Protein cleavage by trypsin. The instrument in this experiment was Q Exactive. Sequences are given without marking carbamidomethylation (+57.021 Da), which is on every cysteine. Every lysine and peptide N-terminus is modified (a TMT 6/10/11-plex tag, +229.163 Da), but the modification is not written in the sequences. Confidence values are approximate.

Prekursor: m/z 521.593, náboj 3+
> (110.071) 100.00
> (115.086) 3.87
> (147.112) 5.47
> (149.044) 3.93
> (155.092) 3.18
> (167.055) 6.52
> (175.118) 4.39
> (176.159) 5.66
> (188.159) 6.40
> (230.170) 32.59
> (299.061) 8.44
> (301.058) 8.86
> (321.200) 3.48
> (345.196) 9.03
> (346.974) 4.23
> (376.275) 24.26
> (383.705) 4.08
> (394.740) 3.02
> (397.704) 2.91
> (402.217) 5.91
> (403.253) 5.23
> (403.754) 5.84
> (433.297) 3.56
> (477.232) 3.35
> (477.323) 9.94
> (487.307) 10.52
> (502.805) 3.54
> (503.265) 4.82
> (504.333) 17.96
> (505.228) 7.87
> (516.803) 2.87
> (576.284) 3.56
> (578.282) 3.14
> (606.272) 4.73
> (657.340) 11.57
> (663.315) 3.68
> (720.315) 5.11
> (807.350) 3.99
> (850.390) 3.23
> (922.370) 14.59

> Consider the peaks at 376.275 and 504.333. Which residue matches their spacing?
The residue mass of glutamine (Q) is 128.059, which matches the gap of 128.058.

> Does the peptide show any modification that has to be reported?
Negative.

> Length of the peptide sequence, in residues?
9 amino acid residues.

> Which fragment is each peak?
H immonium 110.07, tag ion 230.17, y3++ 321.20, b1+ 345.20, y1+ 376.28, a2+ 477.23, y2-NH3+ 487.31, y2+ 504.33, b2+ 505.23, a3+ 578.28, b3+ 606.27, b4+ 720.32, b5+ 807.35, b6+ 922.37

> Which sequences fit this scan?
DCTNSDHQK (99%)

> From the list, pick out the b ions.
b1, b2, b3, b4, b5 and b6.

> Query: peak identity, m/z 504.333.
At m/z 504.333: y2+, corresponding to the last 2 residues (QK), charge 1+.